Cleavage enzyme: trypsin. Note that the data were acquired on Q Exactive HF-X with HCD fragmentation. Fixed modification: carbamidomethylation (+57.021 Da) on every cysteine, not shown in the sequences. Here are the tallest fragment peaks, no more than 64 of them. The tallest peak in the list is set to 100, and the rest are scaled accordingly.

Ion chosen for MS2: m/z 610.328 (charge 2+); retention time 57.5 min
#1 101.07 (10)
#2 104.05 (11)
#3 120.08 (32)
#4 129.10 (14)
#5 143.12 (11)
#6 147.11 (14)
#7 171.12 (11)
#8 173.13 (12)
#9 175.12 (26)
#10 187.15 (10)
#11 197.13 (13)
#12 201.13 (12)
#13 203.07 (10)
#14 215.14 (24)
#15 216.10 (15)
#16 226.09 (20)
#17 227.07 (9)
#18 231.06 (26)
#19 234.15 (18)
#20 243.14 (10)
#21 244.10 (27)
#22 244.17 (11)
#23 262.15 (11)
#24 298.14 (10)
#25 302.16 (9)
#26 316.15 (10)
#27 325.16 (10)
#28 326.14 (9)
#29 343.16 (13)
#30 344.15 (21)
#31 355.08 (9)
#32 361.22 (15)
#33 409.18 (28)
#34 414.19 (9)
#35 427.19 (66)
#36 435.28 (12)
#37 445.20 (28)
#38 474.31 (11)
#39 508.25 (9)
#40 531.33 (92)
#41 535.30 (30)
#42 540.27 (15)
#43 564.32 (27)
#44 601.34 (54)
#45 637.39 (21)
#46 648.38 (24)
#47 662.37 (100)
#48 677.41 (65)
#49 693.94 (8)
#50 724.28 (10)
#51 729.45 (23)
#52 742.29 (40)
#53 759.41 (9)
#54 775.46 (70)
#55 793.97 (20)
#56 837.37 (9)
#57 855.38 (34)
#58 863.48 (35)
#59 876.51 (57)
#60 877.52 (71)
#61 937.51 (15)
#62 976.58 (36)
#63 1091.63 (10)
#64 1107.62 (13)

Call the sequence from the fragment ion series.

The precursor m/z of 610.328 at charge 2+ translates to a neutral mass of 1218.641 Da.

The y ions, taken from the C-terminus, build up from water plus a proton (19.018):
y1 175.12: +156.10 = R
y2 262.15: +87.03 = S
y3 361.22: +99.07 = V
y4 474.31: +113.09 = L/I
y5 531.33: +57.02 = G
y6 662.37: +131.04 = M
y7 775.46: +113.09 = L/I
y8 876.51: +101.05 = T
Mass difference, last y ion to MH+: 343.14 = a gap, not read here

Reading the b ions from the N-terminus, with a proton (1.007) as the start:
b2 231.06: +230.05 = a mass that would fit D + D
b3 344.15: +113.09 = L/I
b4 445.20: +101.05 = T

These steps get as far as [230.05 Da]LTLMGLVSR, leaving the gaps open. L is written for L/I.

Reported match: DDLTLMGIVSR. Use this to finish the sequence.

230.05 = DD (calculated 230.054)
Its calculated mass is 1218.628 Da, and the precursor gives 1218.641.

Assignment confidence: near certain, 99%
Peak assignments: 662.37 = y6; 531.33 = y5; 775.46 = y7; 427.19 = b4-H2O; 876.51 = y8; 445.20 = b4; 231.06 = b2; 175.12 = y1; 344.15 = b3; 361.22 = y3; 540.27 = b5-H2O; 474.31 = y4; 104.05 = Imm-M; 262.15 = y2; 203.07 = a2; 316.15 = a3; 326.14 = b3-H2O; 302.16 = int LMG
Likely also present: ETHMNELISQLGMLSK, charge 3, m/z 610.99; its peaks: 147.11 = y1; 234.15 = y2; 535.30 = y5; 648.38 = y6; 742.29 = b6; 855.38 = b7; 863.48 = y8